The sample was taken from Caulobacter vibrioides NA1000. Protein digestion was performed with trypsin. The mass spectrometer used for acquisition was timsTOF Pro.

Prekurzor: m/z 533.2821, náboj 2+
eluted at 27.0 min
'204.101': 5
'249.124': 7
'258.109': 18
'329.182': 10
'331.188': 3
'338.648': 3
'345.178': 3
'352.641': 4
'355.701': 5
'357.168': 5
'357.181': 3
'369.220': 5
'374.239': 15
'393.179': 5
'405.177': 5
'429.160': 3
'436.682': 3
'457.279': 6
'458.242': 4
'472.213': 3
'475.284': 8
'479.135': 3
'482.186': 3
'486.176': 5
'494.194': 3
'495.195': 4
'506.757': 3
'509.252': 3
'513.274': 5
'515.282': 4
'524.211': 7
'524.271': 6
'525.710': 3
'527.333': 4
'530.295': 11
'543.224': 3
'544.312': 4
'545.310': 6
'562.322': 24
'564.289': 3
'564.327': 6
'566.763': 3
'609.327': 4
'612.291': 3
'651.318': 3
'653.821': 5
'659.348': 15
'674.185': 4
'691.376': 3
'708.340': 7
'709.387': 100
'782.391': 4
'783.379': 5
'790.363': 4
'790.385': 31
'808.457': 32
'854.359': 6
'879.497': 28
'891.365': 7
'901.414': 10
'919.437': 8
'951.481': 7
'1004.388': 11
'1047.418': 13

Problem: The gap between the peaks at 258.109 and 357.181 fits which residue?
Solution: Taking the difference yields 99.072, in agreement with valine (V), residue mass 99.068.

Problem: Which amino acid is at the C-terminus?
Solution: K, that is, lysine.

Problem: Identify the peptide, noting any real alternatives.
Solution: GEAVFSTGVAK, secure

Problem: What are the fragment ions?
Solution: b3 at 258.109; a4 at 329.182; internal STGV at 345.178; b4 at 357.181; y4 at 374.239; internal FSTG at 393.179; y5-H2O at 457.279; y5 at 475.284; p-H2O(2+) at 524.271; y6-H2O at 544.312; y6 at 562.322; y7-H2O at 691.376; y7 at 709.387; y8 at 808.457; y9 at 879.497; b10 at 919.437

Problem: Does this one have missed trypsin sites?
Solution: No missed sites.

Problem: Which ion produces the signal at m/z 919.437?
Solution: m/z 919.437 = b10; the first 10 residues (GEAVFSTGVA), charge 1+.